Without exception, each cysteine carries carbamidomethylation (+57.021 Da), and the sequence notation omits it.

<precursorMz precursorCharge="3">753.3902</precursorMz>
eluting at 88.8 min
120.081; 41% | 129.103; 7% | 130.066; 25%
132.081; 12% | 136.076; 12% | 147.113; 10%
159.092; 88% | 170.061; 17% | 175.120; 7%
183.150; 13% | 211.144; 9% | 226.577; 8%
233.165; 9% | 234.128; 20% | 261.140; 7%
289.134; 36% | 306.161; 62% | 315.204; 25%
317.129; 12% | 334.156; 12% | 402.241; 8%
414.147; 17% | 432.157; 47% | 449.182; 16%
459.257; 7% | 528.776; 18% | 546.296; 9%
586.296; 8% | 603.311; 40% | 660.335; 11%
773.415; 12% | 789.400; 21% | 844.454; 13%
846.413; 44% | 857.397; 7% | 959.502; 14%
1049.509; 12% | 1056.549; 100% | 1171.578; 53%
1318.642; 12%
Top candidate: LASEILMQNWDIALEELNR
P(correct): 90%
PTMs: none
Chemical formula: C99H160N26O32S
Theoretical neutral mass: 2257.1413 Da
Mass error: +3.3 ppm
From protein: Eukaryotic translation initiation factor 3 subunit E (TIF3E1, Q9C5Z3)
Taxon: Arabidopsis thaliana
Order not fixed by the main ion series: L1-I12, L17-N18
Annotated peaks: {"Imm-W": 159.092, "y1": 175.120, "y3": 402.241, "y5": 660.335, "y6": 773.415, "y7": 844.454}

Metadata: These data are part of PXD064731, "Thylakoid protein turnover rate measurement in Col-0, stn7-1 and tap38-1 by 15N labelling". The sample comes from Arabidopsis thaliana. The peptides come from proteins digested with trypsin. MS instrument: Orbitrap Exploris 240 | fragmentation: HCD.